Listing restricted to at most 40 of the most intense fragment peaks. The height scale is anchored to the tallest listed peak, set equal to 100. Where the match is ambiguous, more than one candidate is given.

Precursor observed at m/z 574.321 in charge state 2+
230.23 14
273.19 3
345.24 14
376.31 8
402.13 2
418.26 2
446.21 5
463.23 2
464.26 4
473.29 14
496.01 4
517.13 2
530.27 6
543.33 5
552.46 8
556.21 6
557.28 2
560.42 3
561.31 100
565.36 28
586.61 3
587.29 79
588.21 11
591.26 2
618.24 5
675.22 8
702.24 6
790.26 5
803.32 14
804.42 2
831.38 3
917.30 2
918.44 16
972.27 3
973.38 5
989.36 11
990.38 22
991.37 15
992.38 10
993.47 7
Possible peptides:
#1 [+229.1629]-DTDGGPK[+229.1629] (confidence 99%)
PTMs: a TMT 6/10/11-plex tag on the N-terminus and a TMT 6/10/11-plex tag on K7
Chemical formula: C43[13C]8H84N10[15N]2O17
Backbone bonds with an ion: 6 of 6
Organism: Homo sapiens
Precursor neutral mass: 1146.627 Da
Stretches of unproven order: none
Peak assignments: 345.24 [b1], 376.31 [y1], 418.26 [a2], 446.21 [b2], 473.29 [y2], 530.27 [y3], 543.33 [b3-H2O], 561.31 [b3], 565.36 [precursor-H2O(2+)], 587.29 [y4], 588.21 [y4 13C], 618.24 [b4], 675.22 [b5], 702.24 [y5], 803.32 [y6], 804.42 [y6 13C]

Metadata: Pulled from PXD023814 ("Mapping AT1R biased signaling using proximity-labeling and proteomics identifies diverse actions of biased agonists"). In terms of species, the sample is from Homo sapiens. Experimental condition: material: cells (streptavidin-enriched proximity-labeled proteins); genotype: doxycycline-inducible AT1R-APEX overexpression; extract: biotin-streptavidin enrichment; method: TMT multiplexed labeling, Orbitrap. Cleaved with trypsin. Precursor fragmentation: CID. Fragment tolerance: 0.5 m/z.